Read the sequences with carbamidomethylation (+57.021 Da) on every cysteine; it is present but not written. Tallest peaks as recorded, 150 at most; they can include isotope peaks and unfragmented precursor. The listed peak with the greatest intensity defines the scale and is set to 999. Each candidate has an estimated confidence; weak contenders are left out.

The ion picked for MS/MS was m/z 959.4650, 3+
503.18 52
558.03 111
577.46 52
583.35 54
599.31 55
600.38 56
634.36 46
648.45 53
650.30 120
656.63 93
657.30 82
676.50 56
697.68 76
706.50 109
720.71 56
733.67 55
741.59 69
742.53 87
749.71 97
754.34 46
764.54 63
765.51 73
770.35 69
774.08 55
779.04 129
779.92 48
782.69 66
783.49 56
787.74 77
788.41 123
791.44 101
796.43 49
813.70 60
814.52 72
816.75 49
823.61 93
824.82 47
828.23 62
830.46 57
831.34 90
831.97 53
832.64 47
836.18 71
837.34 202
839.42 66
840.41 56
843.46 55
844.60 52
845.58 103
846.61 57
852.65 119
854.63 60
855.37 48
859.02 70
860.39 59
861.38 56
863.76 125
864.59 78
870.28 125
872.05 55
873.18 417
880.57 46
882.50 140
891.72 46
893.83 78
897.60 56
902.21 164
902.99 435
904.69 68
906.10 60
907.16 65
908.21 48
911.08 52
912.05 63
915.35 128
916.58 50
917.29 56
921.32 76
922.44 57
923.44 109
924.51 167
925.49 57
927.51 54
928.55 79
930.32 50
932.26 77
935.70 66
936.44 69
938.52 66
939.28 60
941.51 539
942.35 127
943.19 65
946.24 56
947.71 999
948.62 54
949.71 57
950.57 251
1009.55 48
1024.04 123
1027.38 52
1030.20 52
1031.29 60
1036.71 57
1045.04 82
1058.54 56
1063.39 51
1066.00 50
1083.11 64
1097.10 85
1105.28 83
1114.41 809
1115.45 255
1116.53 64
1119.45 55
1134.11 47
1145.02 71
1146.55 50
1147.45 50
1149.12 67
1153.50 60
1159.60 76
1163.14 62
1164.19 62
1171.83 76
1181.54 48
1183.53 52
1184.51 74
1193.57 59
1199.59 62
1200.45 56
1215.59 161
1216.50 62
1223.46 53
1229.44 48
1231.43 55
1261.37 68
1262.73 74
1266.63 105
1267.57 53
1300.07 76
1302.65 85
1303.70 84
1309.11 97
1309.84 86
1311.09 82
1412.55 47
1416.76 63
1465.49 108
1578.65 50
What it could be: {"AHSTPYLENSVIVYSTPFGYSAGSSNK": "99%"}
PTMs: none; Molecular formula: C129H190N32O43; Monoisotopic mass: 2875.3665 Da; Precursor mass error: +2.3 ppm; Backbone bonds with an ion: 11 of 26; Precursor neutral mass: 2875.373 Da
Fragment annotation: 650.30 y7, 656.63 b12^2, 657.30 b6, 706.50 b13^2, 770.35 b7, 779.04 b14-H2O^2, 831.34 b15^2, 870.28 y9, 873.18 b16-H2O^2, 923.44 y18-H2O^2, 1045.04 y20-H2O^2, 1114.41 y11, 1115.45 y11 M+1, 1199.59 b11, 1200.45 b11 M+1, 1215.59 y12, 1216.50 y12 M+1, 1302.65 y13, 1303.70 y13 M+1, 1309.11 b25^2, 1465.49 y14

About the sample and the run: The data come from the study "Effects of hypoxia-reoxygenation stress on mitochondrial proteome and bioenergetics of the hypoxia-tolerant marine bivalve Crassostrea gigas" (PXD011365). Source species: Magallana gigas. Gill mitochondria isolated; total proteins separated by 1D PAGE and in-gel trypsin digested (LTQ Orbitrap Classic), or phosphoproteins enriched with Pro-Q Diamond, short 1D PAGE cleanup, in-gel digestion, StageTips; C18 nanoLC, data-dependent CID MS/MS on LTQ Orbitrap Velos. Sample details: material: gill mitochondria; extract: phosphoprotein-enriched mitochondrial proteins. The proteins were cleaved with trypsin. MS2 resolution: low (0.5 m/z tolerance).